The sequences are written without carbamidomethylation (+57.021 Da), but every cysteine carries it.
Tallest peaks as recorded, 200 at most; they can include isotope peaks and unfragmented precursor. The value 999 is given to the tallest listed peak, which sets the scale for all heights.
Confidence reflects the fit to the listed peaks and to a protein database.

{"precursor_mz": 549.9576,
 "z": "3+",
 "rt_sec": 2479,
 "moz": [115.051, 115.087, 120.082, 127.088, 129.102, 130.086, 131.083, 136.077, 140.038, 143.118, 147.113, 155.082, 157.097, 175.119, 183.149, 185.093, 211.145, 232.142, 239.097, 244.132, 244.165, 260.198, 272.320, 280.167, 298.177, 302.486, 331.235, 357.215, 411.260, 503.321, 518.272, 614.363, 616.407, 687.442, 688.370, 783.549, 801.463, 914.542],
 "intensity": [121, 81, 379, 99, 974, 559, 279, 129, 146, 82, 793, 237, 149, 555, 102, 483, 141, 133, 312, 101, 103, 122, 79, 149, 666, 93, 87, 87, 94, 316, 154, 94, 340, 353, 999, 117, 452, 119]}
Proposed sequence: GGPGM[Oxidation]REM[Oxidation]LAITAAIK (fairly confident, 90%)
Modifications: oxidation on M5 and oxidation on M8 | Calculated monoisotopic mass: 1646.8484 Da | Mass error: +1.6 ppm | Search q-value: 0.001 | Precursor neutral mass: 1646.851 Da | Order taken from the database: P3-L9, T12-A13
Explained peaks:
mz,ion
147.11,y1
260.20,y2
331.24,y3
503.32,y5
616.41,y6
687.44,y7
115.05,b2
129.10,y1-H2O
130.09,y1-NH3
244.13,int. TAA
357.22,int. AITA

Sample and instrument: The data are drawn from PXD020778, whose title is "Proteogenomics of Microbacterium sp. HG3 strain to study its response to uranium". In terms of species, the sample is from Microbacterium sp. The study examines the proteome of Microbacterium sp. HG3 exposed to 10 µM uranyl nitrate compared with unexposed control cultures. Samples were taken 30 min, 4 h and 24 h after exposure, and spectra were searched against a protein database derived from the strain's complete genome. Sample conditions: strain: HG3. Enzymatic digestion was performed using trypsin. Instrument | Q Exactive HF.